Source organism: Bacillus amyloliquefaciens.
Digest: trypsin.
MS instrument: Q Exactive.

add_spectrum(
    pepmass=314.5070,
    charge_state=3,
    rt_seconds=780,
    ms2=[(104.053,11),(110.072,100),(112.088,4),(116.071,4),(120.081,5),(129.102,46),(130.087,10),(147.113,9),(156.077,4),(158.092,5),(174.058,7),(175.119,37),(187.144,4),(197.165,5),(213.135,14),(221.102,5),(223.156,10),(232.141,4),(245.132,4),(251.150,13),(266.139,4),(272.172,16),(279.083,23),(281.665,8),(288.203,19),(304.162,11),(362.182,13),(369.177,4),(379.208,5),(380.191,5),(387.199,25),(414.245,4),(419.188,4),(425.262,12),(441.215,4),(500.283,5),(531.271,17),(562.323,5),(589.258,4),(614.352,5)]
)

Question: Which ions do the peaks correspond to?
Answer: imm H (110.072); imm R-NH3 (112.088); y1-NH3 (158.092); y1 (175.119); y3(2+) (213.135); a2 (223.156); b2 (251.150); y4(2+) (281.665); y2 (288.203); b3-H2O (362.182); b3 (380.191); y3 (425.262); y4 (562.323)

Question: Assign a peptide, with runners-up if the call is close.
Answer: HLEHHLR
Est. probability: 99%

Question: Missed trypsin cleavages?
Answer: No missed cleavages.

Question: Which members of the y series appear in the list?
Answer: y1, y2, y3 and y4.